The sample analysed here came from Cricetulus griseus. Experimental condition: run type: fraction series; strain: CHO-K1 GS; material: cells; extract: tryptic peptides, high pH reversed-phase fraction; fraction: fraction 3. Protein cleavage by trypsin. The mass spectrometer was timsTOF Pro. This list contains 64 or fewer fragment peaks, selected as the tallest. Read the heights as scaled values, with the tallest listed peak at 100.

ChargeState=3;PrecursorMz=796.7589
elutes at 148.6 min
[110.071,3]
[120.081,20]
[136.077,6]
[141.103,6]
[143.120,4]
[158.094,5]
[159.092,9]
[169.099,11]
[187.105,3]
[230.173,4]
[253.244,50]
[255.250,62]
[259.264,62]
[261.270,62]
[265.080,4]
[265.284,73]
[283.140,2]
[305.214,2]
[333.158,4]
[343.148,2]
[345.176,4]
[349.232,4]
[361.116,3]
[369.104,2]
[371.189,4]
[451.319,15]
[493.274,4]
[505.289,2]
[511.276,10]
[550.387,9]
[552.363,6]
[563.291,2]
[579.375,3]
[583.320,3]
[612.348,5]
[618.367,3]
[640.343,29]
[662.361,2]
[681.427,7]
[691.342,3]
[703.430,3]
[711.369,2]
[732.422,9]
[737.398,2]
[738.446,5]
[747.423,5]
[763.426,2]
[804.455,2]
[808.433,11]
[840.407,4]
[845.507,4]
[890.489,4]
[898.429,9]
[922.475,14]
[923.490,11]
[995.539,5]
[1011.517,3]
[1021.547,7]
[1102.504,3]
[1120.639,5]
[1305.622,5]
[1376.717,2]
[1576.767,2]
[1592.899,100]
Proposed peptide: [+304.2071]-MGFPANVVDSAAENMVK[+304.2071]
Estimated confidence: secure
Other possibilities: none close
Mods: a TMTpro tag on the N-terminus and a TMTpro tag on K17; Elemental formula: C92[13C]14H172N22[15N]4O31S2; Theoretical neutral mass: 2387.2474 Da; Share of listed intensity explained: 17%; Bonds covered: 9 of 16; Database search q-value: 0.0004
Fragment assignments: 120.08 [Imm-F], 305.21 [tag ion], 451.32 [y(1)], 493.27 [b(2)], 550.39 [y(2)], 612.35 [a(3)], 640.34 [b(3)], 681.43 [y(3)], 737.40 [b(4)], 808.43 [b(5)], 922.48 [b(6)], 1021.55 [b(7)], 1576.77 [b(13)-NH3]